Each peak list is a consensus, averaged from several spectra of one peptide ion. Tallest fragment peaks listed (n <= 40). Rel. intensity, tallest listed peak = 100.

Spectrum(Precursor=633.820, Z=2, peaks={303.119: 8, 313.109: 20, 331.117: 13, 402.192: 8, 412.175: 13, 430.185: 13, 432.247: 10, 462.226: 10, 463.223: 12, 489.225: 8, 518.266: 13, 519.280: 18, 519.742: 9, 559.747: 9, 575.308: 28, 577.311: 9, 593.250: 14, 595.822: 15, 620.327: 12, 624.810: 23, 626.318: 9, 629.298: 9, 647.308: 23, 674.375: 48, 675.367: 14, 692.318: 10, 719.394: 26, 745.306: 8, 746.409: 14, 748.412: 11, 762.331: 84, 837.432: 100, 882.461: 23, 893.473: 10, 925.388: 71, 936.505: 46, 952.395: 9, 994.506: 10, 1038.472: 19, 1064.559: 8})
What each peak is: 462.23 [y4], 575.31 [y5], 674.38 [y6], 837.43 [y7], 936.51 [y8], 1064.56 [y10], 331.12 [b4], 430.19 [b5], 593.25 [b6], 692.32 [b7], 313.11 [b4-H2O], 412.18 [b5-H2O], 402.19 [a5], 624.81 [prec-H2O++], 675.37 [y6 isotope]
Putative IDs: {"SN[+0.9840]GAVYVIAESR": 0.99}
Formula: C54H87N15O20 | Calculated mass: 1265.6252 Da | Bond coverage: 6 of 11 | Order not shown by the fragments: S1-N2, G3-A4, A9-R12

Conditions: Sample from Zea mays. Fragmentation was carried out by CID.